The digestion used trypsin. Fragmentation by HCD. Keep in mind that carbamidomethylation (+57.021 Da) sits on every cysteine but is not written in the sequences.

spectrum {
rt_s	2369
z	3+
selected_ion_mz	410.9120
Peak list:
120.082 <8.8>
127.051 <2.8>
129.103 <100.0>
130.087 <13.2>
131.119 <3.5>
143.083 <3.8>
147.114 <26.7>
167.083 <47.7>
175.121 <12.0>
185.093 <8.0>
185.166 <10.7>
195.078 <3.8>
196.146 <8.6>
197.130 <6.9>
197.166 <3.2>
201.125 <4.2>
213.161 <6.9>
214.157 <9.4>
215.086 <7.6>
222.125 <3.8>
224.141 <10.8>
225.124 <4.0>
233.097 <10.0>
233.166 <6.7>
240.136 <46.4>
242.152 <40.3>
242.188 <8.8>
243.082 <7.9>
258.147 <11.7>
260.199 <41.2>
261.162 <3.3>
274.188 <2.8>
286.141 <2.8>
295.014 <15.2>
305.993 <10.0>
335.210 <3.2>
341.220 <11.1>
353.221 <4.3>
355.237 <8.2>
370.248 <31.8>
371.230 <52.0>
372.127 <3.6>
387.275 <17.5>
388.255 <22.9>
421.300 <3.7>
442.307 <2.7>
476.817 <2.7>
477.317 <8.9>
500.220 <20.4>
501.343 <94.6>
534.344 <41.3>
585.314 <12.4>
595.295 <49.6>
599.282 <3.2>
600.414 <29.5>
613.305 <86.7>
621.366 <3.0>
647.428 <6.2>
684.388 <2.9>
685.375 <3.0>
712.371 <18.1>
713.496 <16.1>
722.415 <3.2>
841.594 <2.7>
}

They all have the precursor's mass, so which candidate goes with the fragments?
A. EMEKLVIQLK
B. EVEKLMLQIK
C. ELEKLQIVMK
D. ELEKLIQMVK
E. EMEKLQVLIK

Result: A, EMEKLVIQLK.

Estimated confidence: near certain, 99%
Fragment annotation:
- y1, 147.11
- y2, 260.20
- y3, 388.26
- y4, 501.34
- y5, 600.41
- y6, 713.50
- y7, 841.59
- y7^2+, 421.30
- y1-18, 129.10
- y1-17, 130.09
- y2-18, 242.19
- y3-18, 370.25
- y3-17, 371.23
- y8-18^2+, 476.82
- b2-18, 243.08
- b3-18, 372.13
- b4-18, 500.22
- b5-18, 613.31
- b6-18, 712.37
- a2, 233.10
- LV-28 internal, 185.17
- LV internal, 213.16
- IQ-28 internal, 214.16
- EK-18 internal, 240.14
- IQ internal, 242.15
- EK internal, 258.15
- VIQ internal, 341.22
- IQL internal, 355.24